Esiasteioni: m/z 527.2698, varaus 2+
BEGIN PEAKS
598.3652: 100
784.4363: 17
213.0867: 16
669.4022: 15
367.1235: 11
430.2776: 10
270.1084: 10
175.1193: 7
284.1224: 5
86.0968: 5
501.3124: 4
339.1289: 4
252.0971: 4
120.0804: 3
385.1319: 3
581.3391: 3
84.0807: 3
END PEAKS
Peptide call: DGPDAPALAAR, probability 99%
Mods: none | Elemental formula: C44H72N14O16 | Explained intensity: 95% | Cleavages seen: 6 of 10 | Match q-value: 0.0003 | Observed mass: 1052.525 Da
Ions assigned:
mz,ion
86.0968,L/I immonium
175.1193,y(1)
213.0867,int(PD)
252.0971,b(3)-H2O
270.1084,b(3)
284.1224,int(PDA)
367.1235,b(4)-H2O
385.1319,b(4)
430.2776,y(4)
501.3124,y(5)
581.3391,y(6)-NH3
598.3652,y(6)
669.4022,y(7)
784.4363,y(8)

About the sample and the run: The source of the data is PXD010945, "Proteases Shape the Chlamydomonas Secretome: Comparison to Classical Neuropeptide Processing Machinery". Sample species: Chlamydomonas reinhardtii. Sample details: material: soluble secretome of mating gametes; extract: SDS-PAGE gel slice, tryptic digest. Proteolysis: trypsin. Measurements were performed with Orbitrap Fusion as the instrument.